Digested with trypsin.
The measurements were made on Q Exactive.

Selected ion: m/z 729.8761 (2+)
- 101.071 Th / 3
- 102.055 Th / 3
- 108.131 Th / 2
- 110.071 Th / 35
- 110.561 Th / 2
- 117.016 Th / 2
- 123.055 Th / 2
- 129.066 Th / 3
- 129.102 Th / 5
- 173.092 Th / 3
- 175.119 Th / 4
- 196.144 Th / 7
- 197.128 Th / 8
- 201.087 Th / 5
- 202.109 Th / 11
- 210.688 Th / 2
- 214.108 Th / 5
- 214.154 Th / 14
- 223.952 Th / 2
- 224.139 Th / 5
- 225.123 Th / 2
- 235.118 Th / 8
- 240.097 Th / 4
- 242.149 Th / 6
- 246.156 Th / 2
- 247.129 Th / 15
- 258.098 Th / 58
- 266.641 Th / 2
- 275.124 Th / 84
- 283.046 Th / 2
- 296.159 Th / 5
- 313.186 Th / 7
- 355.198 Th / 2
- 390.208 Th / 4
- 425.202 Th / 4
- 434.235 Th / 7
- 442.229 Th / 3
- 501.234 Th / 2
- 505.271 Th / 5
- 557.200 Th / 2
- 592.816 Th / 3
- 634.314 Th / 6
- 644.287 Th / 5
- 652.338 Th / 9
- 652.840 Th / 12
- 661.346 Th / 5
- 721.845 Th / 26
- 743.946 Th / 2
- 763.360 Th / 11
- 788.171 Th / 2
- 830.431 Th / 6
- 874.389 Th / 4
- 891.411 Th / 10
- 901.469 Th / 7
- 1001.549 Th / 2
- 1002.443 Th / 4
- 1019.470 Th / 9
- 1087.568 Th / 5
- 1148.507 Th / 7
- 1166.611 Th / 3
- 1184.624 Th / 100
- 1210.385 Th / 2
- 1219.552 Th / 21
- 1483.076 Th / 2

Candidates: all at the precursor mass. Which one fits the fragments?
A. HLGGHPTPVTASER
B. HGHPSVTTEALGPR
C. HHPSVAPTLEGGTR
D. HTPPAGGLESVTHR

C, HHPSVAPTLEGGTR.

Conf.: near certain
Explained peaks: E immonium at 102.055; H immonium at 110.071; y1 at 175.119; internal HP at 235.118; a2 at 247.129; b2 at 275.124; internal PSVA at 355.198; y4 at 390.208; y9-H2O^2+ at 442.229; y12^2+ at 592.816; y13-H2O^2+ at 652.338; y13-H2O^2+ M+1 at 652.840; y13^2+ at 661.346; y8 at 830.431; y9 at 901.469; y11 at 1087.568; y12-H2O at 1166.611; y12 at 1184.624
Apparently also in the isolation window: QLAEQQEEASTAR, charge 2, m/z 730.85; its peaks: b2 at 242.149; y2 at 246.156; b3 at 313.186; y4 at 434.235; y5 at 505.271; y6 at 634.314; y7 at 763.360; y8 at 891.411; y9 at 1019.470; y10 at 1148.507; y11 at 1219.552